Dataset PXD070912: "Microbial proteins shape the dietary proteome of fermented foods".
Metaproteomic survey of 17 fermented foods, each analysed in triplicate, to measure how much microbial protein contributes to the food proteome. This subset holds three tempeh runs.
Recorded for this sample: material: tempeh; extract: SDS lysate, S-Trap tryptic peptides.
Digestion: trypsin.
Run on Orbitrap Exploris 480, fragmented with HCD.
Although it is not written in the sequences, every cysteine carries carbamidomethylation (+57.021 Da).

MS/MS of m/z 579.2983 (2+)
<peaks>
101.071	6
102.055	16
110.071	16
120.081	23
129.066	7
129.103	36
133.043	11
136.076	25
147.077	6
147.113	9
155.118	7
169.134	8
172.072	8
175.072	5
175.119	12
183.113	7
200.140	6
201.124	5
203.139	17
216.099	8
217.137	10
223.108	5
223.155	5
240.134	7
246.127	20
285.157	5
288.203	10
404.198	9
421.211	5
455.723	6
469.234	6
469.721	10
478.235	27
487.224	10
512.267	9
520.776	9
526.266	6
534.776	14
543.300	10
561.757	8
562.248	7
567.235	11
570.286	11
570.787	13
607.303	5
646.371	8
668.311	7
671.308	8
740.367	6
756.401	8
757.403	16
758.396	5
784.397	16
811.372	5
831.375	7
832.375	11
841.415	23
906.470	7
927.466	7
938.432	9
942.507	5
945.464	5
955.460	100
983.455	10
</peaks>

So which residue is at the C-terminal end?
Alanine, symbol A.

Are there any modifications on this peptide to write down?
No, none to report.

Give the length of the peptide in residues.
A total of 11 residues.

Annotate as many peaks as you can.
203.139 = y2, 942.507 = y9, 216.099 = b2, 487.224 = b4, 671.308 = b6, 784.397 = b7, 841.415 = b8, 421.211 = b8++, 955.460 = b9, 478.235 = b9++, 534.776 = b10++, 938.432 = b9-NH3, 469.234 = b9-H2O++, 469.721 = b9-NH3++, 526.266 = b10-NH3++, 756.401 = a7, 927.466 = a9, 570.286 = p-H2O++, 570.787 = p-NH3++, 285.157 = internal IGN

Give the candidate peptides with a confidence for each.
{"TNDRPSIGNLA": "99%"}